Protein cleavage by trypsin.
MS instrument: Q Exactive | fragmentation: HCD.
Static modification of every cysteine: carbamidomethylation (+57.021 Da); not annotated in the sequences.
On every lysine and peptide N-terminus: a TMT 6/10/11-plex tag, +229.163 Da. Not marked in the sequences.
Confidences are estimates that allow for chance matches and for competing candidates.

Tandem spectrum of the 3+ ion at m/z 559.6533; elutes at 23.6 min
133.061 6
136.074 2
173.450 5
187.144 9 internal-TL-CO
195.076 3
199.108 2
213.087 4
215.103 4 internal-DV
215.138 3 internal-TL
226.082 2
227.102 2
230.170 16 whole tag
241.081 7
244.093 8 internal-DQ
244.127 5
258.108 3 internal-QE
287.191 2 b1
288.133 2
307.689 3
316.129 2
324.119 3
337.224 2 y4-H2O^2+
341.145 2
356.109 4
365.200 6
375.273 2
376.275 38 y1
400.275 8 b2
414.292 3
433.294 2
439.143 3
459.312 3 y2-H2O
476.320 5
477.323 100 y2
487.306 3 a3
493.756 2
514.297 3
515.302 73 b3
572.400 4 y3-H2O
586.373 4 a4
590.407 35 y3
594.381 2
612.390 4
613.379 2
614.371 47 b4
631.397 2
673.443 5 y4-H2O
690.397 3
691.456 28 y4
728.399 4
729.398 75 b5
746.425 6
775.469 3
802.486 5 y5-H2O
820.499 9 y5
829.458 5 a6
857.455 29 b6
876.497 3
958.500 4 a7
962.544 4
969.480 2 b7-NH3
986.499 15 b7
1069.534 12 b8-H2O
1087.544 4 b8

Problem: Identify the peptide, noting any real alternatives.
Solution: GLDVDQETLTK
Confidence: 99%

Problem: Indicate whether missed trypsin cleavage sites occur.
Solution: The peptide contains none.